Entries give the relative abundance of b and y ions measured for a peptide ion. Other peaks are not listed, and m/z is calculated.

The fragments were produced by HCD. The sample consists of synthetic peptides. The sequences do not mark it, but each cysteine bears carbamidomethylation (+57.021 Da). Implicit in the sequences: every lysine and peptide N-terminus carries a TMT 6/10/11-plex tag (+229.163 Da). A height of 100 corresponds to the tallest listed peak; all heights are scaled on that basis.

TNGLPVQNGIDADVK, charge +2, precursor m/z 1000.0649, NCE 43
331.218 26 b1
376.276 52 y1
445.261 39 b2
475.344 68 y2
502.282 100 b3
590.371 10 y3
615.366 51 b4
661.408 20 y4
712.419 6 b5
776.435 8 y5
811.488 7 b6
889.519 1 y6
939.546 2 b7
946.541 5 y7
1053.589 2 b8
1060.584 3 y8
1110.610 2 b9
1188.642 1 y9
1384.763 2 y11

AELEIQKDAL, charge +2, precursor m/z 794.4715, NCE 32
301.207 12 b1
430.250 21 b2
543.334 9 b3
635.892 16 b7++
672.377 20 b4
675.424 10 y4
693.406 100 b8++
728.924 29 b9++
785.461 31 b5
803.482 12 y5
913.519 6 b6
916.567 9 y6
1045.609 7 y7
1158.693 8 y8
1287.736 5 y9

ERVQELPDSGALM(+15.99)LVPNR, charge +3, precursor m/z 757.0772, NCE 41
175.119 46 y1
258.161 16 b2++
289.162 4 y2
307.695 4 b3++
359.213 9 b1
371.724 20 b4++
386.215 93 y3
436.245 100 b5++
485.283 32 y4
492.787 32 b6++
515.314 6 b2
598.367 42 y5
598.827 91 b8++
614.382 9 b3
642.343 14 b9++
670.854 70 b10++
706.373 75 b11++
742.441 7 b4
745.403 4 y6
762.915 20 b12++
836.432 4 b13++
858.487 1 y7
871.484 35 b5
984.568 14 b6
1196.647 9 b8
1340.701 3 b10
1411.738 3 b11

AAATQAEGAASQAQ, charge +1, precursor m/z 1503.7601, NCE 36
301.207 55 b1
372.244 75 b2
443.282 84 b3
544.329 67 b4
672.388 100 b5
743.425 64 b6
872.468 57 b7
929.489 61 b8
1000.526 53 b9
1071.563 24 b10
1158.595 12 b11
1286.654 9 b12